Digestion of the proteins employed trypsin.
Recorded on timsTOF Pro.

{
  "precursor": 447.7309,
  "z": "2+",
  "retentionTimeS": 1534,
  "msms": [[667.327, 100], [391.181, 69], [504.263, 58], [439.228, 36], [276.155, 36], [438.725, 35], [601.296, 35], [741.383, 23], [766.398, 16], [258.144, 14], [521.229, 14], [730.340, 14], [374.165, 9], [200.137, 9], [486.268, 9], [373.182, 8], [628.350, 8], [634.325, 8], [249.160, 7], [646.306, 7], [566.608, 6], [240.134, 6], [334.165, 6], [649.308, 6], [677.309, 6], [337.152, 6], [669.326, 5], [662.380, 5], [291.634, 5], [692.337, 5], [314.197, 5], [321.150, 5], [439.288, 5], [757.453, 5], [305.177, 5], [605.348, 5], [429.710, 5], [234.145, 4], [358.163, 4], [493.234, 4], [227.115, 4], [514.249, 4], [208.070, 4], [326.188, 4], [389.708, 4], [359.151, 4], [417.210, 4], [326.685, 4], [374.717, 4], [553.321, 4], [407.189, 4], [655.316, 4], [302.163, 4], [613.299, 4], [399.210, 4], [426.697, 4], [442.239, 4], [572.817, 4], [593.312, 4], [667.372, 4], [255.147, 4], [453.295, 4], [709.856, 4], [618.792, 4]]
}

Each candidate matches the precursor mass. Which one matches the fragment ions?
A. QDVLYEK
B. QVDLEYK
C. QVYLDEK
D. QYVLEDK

C, namely QVYLDEK. Matches (b and y ions) = 3 for A, 3 for B, 6 for C and 3 for D.

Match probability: 99%
Fragment matches: a2 at 200.137, y2-H2O at 258.144, y2 at 276.155, y5^2 at 334.165, b3-H2O at 373.182, b3-NH3 at 374.165, y3 at 391.181, parent-H2O^2 at 438.725, parent-H2O^2 M+1 at 439.228, b4-H2O at 486.268, y4 at 504.263, b5-H2O at 601.296, y5-H2O at 649.308, y5 at 667.327, b6-H2O at 730.340, y6 at 766.398